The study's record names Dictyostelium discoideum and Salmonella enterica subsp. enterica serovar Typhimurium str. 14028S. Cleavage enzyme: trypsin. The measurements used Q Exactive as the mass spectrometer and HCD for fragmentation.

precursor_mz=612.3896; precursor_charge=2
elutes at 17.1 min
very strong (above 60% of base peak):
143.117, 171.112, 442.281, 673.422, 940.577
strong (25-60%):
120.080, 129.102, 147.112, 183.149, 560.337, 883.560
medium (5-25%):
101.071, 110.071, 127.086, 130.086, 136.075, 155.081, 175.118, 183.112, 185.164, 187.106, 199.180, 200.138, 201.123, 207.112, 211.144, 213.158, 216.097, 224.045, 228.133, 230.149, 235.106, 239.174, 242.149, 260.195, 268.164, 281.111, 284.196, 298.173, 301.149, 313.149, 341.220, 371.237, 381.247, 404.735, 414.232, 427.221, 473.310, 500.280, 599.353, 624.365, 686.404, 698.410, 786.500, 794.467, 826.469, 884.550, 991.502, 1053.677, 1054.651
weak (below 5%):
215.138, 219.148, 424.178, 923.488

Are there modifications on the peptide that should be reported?
None to report.

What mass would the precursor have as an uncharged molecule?
Result 1222.765 Da; calc: (m/z − 1.00728) × 2.

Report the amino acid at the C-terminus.
Lysine (K).

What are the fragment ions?
147.112	y1 +K
260.195	y2 +I
473.310	y4 +NV
560.337	y5 +S
673.422	y6 +L
786.500	y7 +I
883.560	y8 +P
442.281	y8 2+
940.577	y9 +G
1053.677	y10 +I
171.112	b2 +AV
284.196	b3 +I
341.220	b4 +G
129.102	y1-H2O
130.086	y1-NH3
143.117	a2
127.086	internal GP-CO
155.081	internal GP
183.112	internal LS-H2O
183.149	internal PI-CO
185.164	internal VI-CO
201.123	internal LS
211.144	internal PI
213.158	internal VI
268.164	internal IGP
301.149	internal SNV
381.247	internal IGPI
414.232	internal LSNV
624.365	internal PILSNV

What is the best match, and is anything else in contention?
  AVIGPILSNVIK: very strong, 99%

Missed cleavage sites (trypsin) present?
No missed sites.